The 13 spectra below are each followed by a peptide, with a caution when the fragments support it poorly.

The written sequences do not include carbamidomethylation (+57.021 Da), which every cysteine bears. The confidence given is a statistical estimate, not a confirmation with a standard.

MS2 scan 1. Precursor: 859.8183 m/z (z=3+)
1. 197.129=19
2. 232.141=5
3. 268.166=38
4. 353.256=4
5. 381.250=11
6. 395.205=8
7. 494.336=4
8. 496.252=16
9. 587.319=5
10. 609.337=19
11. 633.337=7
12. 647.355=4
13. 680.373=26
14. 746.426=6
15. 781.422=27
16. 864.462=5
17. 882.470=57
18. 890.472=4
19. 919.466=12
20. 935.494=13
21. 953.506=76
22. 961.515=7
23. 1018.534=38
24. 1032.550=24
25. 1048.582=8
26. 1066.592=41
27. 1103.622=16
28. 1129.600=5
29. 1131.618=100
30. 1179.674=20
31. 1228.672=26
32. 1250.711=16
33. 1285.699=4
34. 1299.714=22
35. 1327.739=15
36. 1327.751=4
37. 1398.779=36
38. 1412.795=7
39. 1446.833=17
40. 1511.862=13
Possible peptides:
1. VPADHLLSGAGLPVALLATTALTYGR (prob. 99%)
Mass error: +0.2 ppm; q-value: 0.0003
Assigned peaks: 197.129 is b2, 232.141 is y2, 268.166 is b3, 381.250 is int. LPVA, 395.205 is y3, 494.336 is int. PVALL, 496.252 is y4, 609.337 is y5, 633.337 is b6, 647.355 is int. PADHLL, 680.373 is y6, 746.426 is b7, 781.422 is y7, 864.462 is y8-H2O, 882.470 is y8, 890.472 is b9, 935.494 is y9-H2O, 953.506 is y9, 961.515 is b10, 1018.534 is b11, 1048.582 is y10-H2O, 1066.592 is y10, 1103.622 is a12, 1131.618 is b12, 1179.674 is y11, 1228.672 is b13, 1250.711 is y12, 1327.739 is b14, 1398.779 is b15, 1446.833 is y14, 1511.862 is b16

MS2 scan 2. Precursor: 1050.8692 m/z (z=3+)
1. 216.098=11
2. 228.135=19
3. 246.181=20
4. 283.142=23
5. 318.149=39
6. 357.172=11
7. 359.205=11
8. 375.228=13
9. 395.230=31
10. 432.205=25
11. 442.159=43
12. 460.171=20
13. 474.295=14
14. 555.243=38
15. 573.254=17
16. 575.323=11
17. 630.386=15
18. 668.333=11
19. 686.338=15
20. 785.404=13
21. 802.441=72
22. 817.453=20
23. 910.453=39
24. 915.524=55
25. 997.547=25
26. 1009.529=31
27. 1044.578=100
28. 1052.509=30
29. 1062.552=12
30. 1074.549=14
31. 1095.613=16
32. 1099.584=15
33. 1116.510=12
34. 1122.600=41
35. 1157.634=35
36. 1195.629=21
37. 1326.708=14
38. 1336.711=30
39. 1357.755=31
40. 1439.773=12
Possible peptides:
1. DDQTILVFDLGGGTFDVSLLEIGDGVVEVK (prob. 90%)
Mass error: -5.1 ppm; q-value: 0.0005
Assigned peaks: 216.098 is int. GGT, 228.135 is int. LGG, 246.181 is y2, 375.228 is y3, 442.159 is b4-H2O, 460.171 is b4, 474.295 is y4, 555.243 is b5-H2O, 573.254 is b5, 630.386 is y6, 668.333 is b6-H2O, 686.338 is b6, 785.404 is b7, 802.441 is y8, 915.524 is y9, 1044.578 is y10, 1157.634 is y11, 1357.755 is y13, 1439.773 is y14-NH3

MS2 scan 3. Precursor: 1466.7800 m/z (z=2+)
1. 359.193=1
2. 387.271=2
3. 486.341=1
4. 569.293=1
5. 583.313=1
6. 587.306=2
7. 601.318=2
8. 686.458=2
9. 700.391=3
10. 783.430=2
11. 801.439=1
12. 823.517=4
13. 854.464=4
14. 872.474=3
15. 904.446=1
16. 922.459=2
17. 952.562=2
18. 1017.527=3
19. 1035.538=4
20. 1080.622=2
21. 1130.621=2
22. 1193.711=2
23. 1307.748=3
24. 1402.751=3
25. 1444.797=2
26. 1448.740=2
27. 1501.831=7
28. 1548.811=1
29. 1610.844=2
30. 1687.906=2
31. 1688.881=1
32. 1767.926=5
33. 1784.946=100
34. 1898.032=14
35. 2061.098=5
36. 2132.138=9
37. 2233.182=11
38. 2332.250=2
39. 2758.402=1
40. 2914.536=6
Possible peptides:
1. LTSGIEVTAYIPGEGHNLQEHSIVLVR (prob. 99%)
Mass error: +0.0 ppm; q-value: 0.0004
Assigned peaks: 359.193 is b4, 387.271 is y3, 486.341 is y4, 583.313 is b6-H2O, 601.318 is b6, 686.458 is y6, 700.391 is b7, 783.430 is b8-H2O, 801.439 is b8, 823.517 is y7, 854.464 is b9-H2O, 872.474 is b9, 952.562 is y8, 1017.527 is b10-H2O, 1035.538 is b10, 1080.622 is y9, 1130.621 is b11-H2O, 1193.711 is y10, 1307.748 is y11, 1444.797 is y12, 1501.831 is y13, 1687.906 is y15, 1767.926 is y16-NH3, 1784.946 is y16, 1898.032 is y17, 2061.098 is y18, 2132.138 is y19, 2233.182 is y20, 2332.250 is y21

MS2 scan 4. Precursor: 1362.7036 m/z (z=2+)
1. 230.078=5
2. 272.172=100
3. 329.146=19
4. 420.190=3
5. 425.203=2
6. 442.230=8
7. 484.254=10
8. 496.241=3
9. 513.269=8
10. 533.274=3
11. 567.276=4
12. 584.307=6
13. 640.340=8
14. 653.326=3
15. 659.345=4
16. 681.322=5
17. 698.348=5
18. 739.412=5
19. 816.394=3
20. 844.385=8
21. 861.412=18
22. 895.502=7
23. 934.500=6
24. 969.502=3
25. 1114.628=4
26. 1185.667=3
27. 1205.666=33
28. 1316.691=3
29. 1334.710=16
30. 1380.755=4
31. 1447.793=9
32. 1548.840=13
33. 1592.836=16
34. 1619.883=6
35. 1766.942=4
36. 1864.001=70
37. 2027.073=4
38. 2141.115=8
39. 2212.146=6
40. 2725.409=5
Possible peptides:
1. NDVLAANYPFATIEPNVGVVGVPDPR (prob. 99%)
Mass error: +0.3 ppm; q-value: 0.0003
Assigned peaks: 230.078 is b2, 272.172 is y2, 329.146 is b3, 420.190 is int. AANY, 425.203 is b4-NH3, 442.230 is b4, 484.254 is y4, 496.241 is b5-NH3, 513.269 is b5, 567.276 is b6-NH3, 584.307 is b6, 640.340 is y6, 659.345 is y13-NH3 2+, 681.322 is b7-NH3, 698.348 is b7, 739.412 is y7, 844.385 is b8-NH3, 861.412 is b8, 895.502 is y9, 1205.666 is y12, 1316.691 is y13-H2O, 1334.710 is y13, 1447.793 is y14, 1548.840 is y15, 1619.883 is y16, 1766.942 is y17, 1864.001 is y18, 2027.073 is y19, 2141.115 is y20, 2212.146 is y21

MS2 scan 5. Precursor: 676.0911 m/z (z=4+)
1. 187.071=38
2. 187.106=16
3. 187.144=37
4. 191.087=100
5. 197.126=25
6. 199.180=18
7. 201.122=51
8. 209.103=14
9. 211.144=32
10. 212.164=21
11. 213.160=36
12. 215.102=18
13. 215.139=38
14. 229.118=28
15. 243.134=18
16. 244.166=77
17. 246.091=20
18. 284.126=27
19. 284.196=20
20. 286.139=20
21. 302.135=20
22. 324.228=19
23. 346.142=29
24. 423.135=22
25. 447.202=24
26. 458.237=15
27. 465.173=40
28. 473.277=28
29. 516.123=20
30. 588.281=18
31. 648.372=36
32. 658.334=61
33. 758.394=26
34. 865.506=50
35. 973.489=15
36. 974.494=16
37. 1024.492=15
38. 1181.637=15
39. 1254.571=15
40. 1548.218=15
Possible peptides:
1. NMITGAAQMDGAILVVAATDGPMPQTK (prob. 60%)
Assigned peaks: 246.091 is b2, 473.277 is y4, 588.281 is b6, 758.394 is y7

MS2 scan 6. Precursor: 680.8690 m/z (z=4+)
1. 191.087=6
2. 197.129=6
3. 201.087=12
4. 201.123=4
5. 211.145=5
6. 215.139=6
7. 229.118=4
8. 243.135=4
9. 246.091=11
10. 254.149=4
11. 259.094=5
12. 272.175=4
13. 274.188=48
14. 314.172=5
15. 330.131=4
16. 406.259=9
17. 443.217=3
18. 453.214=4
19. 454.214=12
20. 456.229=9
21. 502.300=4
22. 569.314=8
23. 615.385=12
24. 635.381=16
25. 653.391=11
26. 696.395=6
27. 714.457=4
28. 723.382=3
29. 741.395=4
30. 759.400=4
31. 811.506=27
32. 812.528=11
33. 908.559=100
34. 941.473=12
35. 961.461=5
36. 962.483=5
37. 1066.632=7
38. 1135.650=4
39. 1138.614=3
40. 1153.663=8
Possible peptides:
1. MNPLITAAELAEELASGTPPVLLDVR (prob. 99%)
Mass error: +0.1 ppm; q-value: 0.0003
Assigned peaks: 197.129 is int. PV, 201.087 is int. AE, 201.123 is int. LD-CO, 211.145 is int. PL, 215.139 is int. IT, 229.118 is int. LD, 243.135 is int. EL, 246.091 is b2, 259.094 is int. EE, 274.188 is y2, 314.172 is int. AEL, 330.131 is int. AEE, 406.259 is y7 2+, 443.217 is int. ELAE, 456.229 is b4, 502.300 is y4, 569.314 is b5, 615.385 is y5, 635.381 is int. PPVLLD, 714.457 is y6, 723.382 is b7-H2O, 741.395 is b7, 811.506 is y7, 908.559 is y8, 941.473 is b9, 1066.632 is y10, 1135.650 is y11-H2O, 1153.663 is y11

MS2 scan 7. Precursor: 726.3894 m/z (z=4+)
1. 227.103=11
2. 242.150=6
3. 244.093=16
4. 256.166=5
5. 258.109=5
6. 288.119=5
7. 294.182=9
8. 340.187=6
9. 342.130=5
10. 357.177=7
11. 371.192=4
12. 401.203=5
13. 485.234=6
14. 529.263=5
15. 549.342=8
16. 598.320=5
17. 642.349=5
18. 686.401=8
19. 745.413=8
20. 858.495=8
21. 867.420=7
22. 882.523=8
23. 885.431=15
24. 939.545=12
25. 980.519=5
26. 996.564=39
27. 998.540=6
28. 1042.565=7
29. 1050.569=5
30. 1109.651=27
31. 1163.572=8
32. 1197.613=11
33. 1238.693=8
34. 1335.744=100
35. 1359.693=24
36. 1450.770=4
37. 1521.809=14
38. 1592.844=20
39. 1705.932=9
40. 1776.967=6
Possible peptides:
1. GGEIQLTDALQALAADPELGGPVHGVVFK (prob. 99%)
Mass error: +1.7 ppm; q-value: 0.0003
Assigned peaks: 227.103 is int. PE, 242.150 is int. IQ, 244.093 is b3, 256.166 is int. ALA, 258.109 is int. AAD, 288.119 is int. TDA, 294.182 is y2, 340.187 is int. PEL, 342.130 is int. DPE, 357.177 is b4, 371.192 is int. EIQ, 401.203 is int. LTDA, 485.234 is b5, 549.342 is y5, 598.320 is b6, 686.401 is y6, 867.420 is b9-H2O, 882.523 is y8, 885.431 is b9, 939.545 is y9, 996.564 is y10, 1109.651 is y11, 1197.613 is b12, 1238.693 is y12, 1335.744 is y13, 1450.770 is y14, 1521.809 is y15, 1592.844 is y16, 1705.932 is y17, 1776.967 is y18

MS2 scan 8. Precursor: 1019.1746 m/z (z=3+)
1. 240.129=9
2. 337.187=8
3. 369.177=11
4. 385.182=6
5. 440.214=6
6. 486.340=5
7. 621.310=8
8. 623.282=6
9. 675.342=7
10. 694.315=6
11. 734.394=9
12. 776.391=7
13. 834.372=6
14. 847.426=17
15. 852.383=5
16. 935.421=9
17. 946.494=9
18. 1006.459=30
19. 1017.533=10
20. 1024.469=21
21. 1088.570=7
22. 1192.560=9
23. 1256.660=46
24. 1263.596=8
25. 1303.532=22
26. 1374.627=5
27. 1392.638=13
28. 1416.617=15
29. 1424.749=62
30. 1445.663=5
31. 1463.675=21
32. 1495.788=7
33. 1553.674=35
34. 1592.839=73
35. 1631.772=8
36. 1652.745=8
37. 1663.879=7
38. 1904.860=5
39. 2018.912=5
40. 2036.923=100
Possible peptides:
1. EDVHAAASATAPAAEAPAPAPAAAVATGGSEAVR (prob. 99%)
Mass error: +0.4 ppm; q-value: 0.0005
Assigned peaks: 337.187 is int. APAP, 369.177 is int. PAAE, 440.214 is int. PAAEA, 623.282 is b6, 675.342 is y7, 694.315 is b7, 776.391 is y8, 834.372 is b9-H2O, 847.426 is y9, 852.383 is b9, 935.421 is b10-H2O, 946.494 is y10, 1006.459 is b11-H2O, 1017.533 is y11, 1024.469 is b11, 1088.570 is y12, 1192.560 is b13, 1256.660 is y14, 1263.596 is b14, 1374.627 is b15-H2O, 1392.638 is b15, 1424.749 is y16, 1445.663 is b16-H2O, 1463.675 is b16, 1495.788 is y17, 1592.839 is y18, 1631.772 is b18, 1663.879 is y19

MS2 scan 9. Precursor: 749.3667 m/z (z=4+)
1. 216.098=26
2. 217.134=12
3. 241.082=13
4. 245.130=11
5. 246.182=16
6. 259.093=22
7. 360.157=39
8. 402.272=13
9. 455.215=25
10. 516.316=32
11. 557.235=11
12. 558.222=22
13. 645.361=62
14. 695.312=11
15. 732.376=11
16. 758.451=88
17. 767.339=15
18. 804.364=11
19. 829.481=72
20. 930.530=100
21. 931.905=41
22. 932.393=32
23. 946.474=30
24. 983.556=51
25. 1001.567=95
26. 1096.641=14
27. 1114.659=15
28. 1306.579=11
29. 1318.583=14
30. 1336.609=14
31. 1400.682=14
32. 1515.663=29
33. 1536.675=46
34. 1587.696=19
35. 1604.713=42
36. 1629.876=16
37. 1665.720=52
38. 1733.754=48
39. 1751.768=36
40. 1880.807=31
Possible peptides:
1. QSPFDFVFHGGSGSTAEEIATALENGVVK (prob. 90%)
Mass error: -1.0 ppm; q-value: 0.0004
Assigned peaks: 216.098 is b2, 217.134 is int. PF-CO, 241.082 is int. EE-H2O, 245.130 is int. PF, 246.182 is y2, 259.093 is int. EE, 360.157 is int. PFD, 402.272 is y4, 516.316 is y5, 557.235 is b5-H2O, 558.222 is b5-NH3, 645.361 is y6, 758.451 is y7, 767.339 is b15-H2O 2+, 804.364 is b7-NH3, 829.481 is y8, 930.530 is y9, 931.905 is b18-H2O 2+, 932.393 is b18-NH3 2+, 983.556 is y10-H2O, 1001.567 is y10, 1096.641 is y11-H2O, 1114.659 is y11, 1306.579 is b12, 1604.713 is b16-H2O, 1733.754 is b17-H2O, 1751.768 is b17, 1880.807 is b18

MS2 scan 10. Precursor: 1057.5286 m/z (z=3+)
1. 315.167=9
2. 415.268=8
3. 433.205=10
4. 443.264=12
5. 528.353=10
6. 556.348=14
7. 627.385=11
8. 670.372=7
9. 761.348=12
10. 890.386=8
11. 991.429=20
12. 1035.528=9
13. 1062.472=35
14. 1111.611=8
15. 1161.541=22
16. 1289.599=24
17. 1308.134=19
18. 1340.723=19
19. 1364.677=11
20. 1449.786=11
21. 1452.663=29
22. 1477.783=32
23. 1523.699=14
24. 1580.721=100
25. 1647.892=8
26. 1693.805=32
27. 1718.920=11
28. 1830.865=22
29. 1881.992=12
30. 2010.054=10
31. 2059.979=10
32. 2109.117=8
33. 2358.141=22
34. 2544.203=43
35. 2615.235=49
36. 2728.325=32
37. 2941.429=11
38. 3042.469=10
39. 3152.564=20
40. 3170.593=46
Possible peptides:
1. KTNVIAGEAGGITQHIGAYQVATEVNDEER (prob. 99%)
Mass error: -0.0 ppm; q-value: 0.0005
Assigned peaks: 315.167 is int. TNV, 415.268 is a4, 433.205 is y3, 443.264 is b4, 528.353 is a5, 556.348 is b5, 627.385 is b6, 761.348 is y6, 890.386 is y7, 991.429 is y8, 1062.472 is y9, 1111.611 is b12, 1161.541 is y10, 1289.599 is y11, 1308.134 is y25 2+, 1340.723 is b14, 1364.677 is y26 2+, 1449.786 is a15, 1452.663 is y12, 1477.783 is b15, 1523.699 is y13, 1580.721 is y14, 1647.892 is b17, 1693.805 is y15, 1718.920 is b18, 1830.865 is y16, 1881.992 is b19, 2010.054 is b20, 2059.979 is y18, 2109.117 is b21, 2358.141 is y22, 2544.203 is y24, 2615.235 is y25, 2728.325 is y26, 2941.429 is y28, 3042.469 is y29, 3170.593 is prec

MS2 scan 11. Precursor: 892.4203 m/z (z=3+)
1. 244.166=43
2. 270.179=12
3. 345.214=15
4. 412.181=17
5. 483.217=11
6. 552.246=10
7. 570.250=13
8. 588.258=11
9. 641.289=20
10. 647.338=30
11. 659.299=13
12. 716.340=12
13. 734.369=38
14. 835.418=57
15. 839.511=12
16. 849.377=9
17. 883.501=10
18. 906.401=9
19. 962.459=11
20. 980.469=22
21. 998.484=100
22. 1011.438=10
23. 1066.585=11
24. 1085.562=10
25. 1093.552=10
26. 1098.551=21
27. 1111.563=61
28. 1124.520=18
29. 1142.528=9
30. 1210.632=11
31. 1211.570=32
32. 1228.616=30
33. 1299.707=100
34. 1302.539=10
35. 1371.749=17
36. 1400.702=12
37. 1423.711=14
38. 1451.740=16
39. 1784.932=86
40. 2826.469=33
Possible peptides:
1. AADGTATAGPESLCYVIYTSGSTGTPK (prob. 99%)
Mass error: -1.6 ppm; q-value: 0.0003
Assigned peaks: 244.166 is y2, 345.214 is y3, 570.250 is b7-H2O, 588.258 is b7, 641.289 is b8-H2O, 647.338 is y7, 659.299 is b8, 734.369 is y8, 835.418 is y9, 980.469 is y18 2+, 998.484 is y10, 1011.438 is b12-H2O, 1093.552 is y11-H2O, 1111.563 is y11, 1124.520 is b13-H2O, 1142.528 is b13, 1210.632 is y12

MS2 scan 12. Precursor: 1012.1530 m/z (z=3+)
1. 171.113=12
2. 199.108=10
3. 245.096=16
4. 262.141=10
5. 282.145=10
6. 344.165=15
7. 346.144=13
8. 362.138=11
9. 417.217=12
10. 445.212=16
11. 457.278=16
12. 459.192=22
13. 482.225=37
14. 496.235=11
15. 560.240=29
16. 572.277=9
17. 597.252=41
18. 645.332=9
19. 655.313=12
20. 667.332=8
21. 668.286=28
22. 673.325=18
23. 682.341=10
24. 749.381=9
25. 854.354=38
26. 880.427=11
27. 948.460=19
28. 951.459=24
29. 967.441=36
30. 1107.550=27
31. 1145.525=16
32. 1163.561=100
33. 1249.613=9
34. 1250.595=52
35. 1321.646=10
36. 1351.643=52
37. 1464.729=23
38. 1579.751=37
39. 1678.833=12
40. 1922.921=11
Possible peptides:
1. LVAM(ox)TGDGTNDAPALAQADVGVAMNTGTSAAK (prob. 60%)
Assigned peaks: 749.381 is y8, 880.427 is y9, 951.459 is y10, 1107.550 is y12, 1321.646 is y14

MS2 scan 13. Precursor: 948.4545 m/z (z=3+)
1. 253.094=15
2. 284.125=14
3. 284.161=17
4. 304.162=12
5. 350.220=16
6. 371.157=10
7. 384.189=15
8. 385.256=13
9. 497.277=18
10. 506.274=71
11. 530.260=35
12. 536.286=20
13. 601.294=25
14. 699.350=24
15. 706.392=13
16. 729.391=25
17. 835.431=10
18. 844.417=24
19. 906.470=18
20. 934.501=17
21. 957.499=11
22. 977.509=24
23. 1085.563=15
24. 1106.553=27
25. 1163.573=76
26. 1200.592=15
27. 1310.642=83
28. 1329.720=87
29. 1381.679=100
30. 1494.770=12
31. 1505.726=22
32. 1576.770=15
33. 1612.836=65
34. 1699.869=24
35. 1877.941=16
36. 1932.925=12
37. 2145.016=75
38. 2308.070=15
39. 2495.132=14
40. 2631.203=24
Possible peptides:
1. VLHDAYPDLNEASAFDQIDKAPEER (prob. 99%)
Mass error: +0.2 ppm; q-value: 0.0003
Assigned peaks: 304.162 is y2, 350.220 is b3, 530.260 is y4, 536.286 is b5, 601.294 is y5, 699.350 is b6, 729.391 is y6, 844.417 is y7, 957.499 is y8, 1085.563 is y9, 1200.592 is y10, 1505.726 is y13, 1576.770 is y14, 1932.925 is y17, 2145.016 is y19, 2308.070 is y20, 2631.203 is y23

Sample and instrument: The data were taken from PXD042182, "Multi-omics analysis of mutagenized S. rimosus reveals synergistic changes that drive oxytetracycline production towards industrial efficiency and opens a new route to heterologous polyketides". The specimen is from Streptomyces rimosus subsp. rimosus. The proteins underwent trypsin digestion. Acquisition instrument: Q Exactive HF. Multiply charged fragments may be listed at their singly charged m/z, since the data were charge-deconvoluted.